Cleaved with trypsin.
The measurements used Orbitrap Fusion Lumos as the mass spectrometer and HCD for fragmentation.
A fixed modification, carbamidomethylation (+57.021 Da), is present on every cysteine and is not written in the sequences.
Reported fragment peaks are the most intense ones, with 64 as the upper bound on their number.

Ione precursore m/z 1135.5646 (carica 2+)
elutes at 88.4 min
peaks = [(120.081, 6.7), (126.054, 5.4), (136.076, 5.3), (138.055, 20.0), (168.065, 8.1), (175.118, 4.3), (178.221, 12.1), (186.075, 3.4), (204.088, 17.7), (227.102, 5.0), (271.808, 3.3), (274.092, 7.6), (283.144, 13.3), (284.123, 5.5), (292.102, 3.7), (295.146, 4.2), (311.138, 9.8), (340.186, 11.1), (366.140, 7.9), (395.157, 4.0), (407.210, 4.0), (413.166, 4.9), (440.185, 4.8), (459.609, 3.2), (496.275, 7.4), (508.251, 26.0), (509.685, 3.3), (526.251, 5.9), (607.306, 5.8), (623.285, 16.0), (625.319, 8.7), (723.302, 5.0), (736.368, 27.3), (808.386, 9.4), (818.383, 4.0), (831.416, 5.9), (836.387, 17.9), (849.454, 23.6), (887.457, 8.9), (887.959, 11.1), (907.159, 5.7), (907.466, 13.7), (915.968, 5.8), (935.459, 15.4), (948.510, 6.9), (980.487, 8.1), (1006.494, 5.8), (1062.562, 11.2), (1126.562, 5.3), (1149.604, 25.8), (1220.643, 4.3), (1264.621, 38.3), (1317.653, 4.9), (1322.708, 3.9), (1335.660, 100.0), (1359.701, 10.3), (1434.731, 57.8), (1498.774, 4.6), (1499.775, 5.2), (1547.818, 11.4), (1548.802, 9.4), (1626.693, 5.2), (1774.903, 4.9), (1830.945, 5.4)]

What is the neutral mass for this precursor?
It is 2269.115 Da, since (m/z − 1.00728) × 2 gives that value.

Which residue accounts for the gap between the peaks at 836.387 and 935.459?
The spacing of 99.072 matches valine (V), whose residue mass is 99.068.

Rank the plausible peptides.
FYEGPELVADSNVILDTTMR
Probability correct: 0.90

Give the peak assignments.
{"immonium F": 120.081, "immonium Y": 136.076, "y1": 175.118, "int. PE": 227.102, "a2": 283.144, "int. EGP": 284.123, "b2": 311.138, "int. PEL": 340.186, "y3": 407.210, "int. EGPE": 413.166, "b3": 440.185, "y4": 508.251, "y5": 623.285, "int. PELVAD": 625.319, "b6": 723.302, "y6": 736.368, "a7": 808.386, "b7-H2O": 818.383, "b7": 836.387, "y7": 849.454, "y16++": 887.457, "y16++ isotope": 887.959, "y17-NH3++": 907.466, "y17++": 915.968, "b8": 935.459, "y8": 948.510, "y18++": 980.487, "b9": 1006.494, "y9": 1062.562, "p-H2O++": 1126.562, "y10": 1149.604, "y11": 1264.621, "y12-H2O": 1317.653, "y12": 1335.660, "y13": 1434.731, "y14": 1547.818, "y17": 1830.945}

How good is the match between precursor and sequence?
theoretical_mz=1135.5541; error=+9.2 ppm.

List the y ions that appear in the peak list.
y1, y3, y4, y5, y6, y7, y8, y9, y10, y11, y12, y13, y14, y16, y17 and y18.

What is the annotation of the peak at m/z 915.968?
At m/z 915.968 the ion is y17++, which denotes the last 17 residues (GPELVADSNVILDTTMR), charge 2+.

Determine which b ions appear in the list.
b2, b3, b6, b7, b8 and b9.